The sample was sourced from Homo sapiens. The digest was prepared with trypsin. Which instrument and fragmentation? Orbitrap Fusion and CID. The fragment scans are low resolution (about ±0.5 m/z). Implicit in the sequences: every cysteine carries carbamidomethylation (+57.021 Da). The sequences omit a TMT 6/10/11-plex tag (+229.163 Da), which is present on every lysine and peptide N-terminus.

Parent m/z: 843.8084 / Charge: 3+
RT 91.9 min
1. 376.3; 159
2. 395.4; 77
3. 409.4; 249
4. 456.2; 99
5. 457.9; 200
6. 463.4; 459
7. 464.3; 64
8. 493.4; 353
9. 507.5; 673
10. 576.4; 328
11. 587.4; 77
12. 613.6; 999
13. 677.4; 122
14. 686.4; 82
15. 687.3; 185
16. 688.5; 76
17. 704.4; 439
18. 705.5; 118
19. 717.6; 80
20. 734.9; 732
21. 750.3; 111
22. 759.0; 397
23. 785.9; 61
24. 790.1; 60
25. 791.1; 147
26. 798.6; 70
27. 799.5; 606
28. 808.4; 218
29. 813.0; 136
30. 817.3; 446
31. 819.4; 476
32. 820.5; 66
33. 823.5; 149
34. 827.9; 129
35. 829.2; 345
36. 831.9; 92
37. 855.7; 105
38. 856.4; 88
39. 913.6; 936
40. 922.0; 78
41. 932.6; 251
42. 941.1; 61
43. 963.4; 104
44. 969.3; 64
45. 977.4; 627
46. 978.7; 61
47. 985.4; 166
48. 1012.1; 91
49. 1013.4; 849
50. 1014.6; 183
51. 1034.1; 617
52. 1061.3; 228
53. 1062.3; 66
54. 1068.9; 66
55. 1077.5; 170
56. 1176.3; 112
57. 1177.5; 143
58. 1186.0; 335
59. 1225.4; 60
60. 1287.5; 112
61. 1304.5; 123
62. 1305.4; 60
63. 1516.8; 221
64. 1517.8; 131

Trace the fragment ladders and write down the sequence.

Given a precursor m/z of 843.8084 and a charge of 3+, the neutral mass equals 2528.403 Da.

y series from the C-terminal end, starting value H2O + H+ (19.018):
y1 376.3: +357.3 = K(+229.16)
y2 463.4: +87.1 = S
y3 576.4: +113.0 = L/I
y4 704.4: +128.0 = Q
y5 819.4: +115.0 = D
y6 932.6: +113.2 = L/I
y7 1061.3: +128.7 = E
y8 1176.3: +115.0 = D
y9 1304.5: +128.2 = Q
y11 1516.8: +212.3 = tentatively D + P, or L/I + V, order unknown
Subtract the last y ion from the whole peptide (MH+): 1012.6 = a gap, left open

b ions read from the N-terminal end; the starting point is a proton (1.007):
b1 587.4: +586.4 = K(+229.16) with the terminal +229.16
b3 817.3: +229.9 = tentatively D + D, or E + T, or M + V, order unknown
b5 1013.4: +196.1 = tentatively P + V, order unknown
b7 1225.4: +212.0 = tentatively D + P, or L/I + V, order unknown

So far the sequence reads K[229.9 Da][196.1 Da][212.0 Da]QDELDQLSK, with masses in place of the unread parts. I and L are not distinguished.

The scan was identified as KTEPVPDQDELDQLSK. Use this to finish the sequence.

Gap 229.9 -> TE (230.090)
Gap 196.1 -> PV (196.121)
Gap 212.0 -> PD (212.080)
Its calculated mass is 2528.394 Da, and the precursor gives 2528.403.

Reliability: 0.99
Annotated peaks: {"b7^2+": 613.6, "b12^2+": 913.6, "b5": 1013.4, "b9^2+": 734.9, "b5^2+": 507.5, "b13^2+": 977.4, "b14^2+": 1034.1, "b10^2+": 799.5, "y5": 819.4, "y2": 463.4, "b3": 817.3, "y4": 704.4, "y11^2+": 759.0, "y3": 576.4, "y6": 932.6, "b3^2+": 409.4, "y7": 1061.3, "y11": 1516.8, "y12^2+": 808.4, "b4^2+": 457.9, "y4-NH3": 687.3, "b5 13C": 1014.6, "b15^2+": 1077.5, "y1": 376.3, "y11 13C": 1517.8, "y9": 1304.5, "b8^2+": 677.4, "y4 13C": 705.5, "y8": 1176.3, "y11-NH3^2+ or y11-H2O^2+": 750.3, "b11^2+": 855.7, "y4-H2O": 686.4, "y14^2+": 922.0, "b1": 587.4, "y5 13C": 820.5, "y7 13C": 1062.3, "y2 13C": 464.3, "b7": 1225.4, "y9 13C": 1305.4}